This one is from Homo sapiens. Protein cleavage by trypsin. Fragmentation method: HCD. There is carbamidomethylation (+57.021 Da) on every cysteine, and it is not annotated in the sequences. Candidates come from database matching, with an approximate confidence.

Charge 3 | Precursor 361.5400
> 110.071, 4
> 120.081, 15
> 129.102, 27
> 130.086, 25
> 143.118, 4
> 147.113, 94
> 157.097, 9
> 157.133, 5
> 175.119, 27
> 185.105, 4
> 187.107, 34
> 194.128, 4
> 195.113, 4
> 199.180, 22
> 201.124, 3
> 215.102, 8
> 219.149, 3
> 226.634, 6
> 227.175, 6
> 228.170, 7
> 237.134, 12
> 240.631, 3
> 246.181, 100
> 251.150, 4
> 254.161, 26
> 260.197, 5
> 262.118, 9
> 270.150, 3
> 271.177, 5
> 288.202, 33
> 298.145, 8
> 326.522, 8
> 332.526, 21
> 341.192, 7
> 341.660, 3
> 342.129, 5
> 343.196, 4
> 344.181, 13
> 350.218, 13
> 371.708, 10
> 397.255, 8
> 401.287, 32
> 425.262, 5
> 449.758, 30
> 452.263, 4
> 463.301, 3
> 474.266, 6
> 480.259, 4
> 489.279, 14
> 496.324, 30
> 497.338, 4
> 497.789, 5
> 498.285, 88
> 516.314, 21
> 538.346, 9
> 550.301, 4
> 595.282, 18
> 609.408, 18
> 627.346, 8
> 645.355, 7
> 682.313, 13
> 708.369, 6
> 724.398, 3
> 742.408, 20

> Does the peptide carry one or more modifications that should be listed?
Yes - deamidation on Q5.

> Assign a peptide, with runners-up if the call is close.
SPRPQ(+0.98)DLIR (prob. 90%)

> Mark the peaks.
y8^2 (498.285), y2 (288.202), y3 (401.287), y7^2 (449.758), y1 (175.119), y4 (516.314), y8^3 (332.526), y6 (742.408), internal PRPQ(+0.98)D (595.282), y8-H2O^2 (489.279), b6 (682.313), y6^2 (371.708), a2 (157.097), y5-H2O (627.346), b3 (341.192), y5 (645.355), internal PRPQ(+0.98)DL (708.369), internal PQ(+0.98)D (342.129), y2-NH3 (271.177), internal PRPQ(+0.98) (480.259), b6^2 (341.660), y6-H2O (724.398)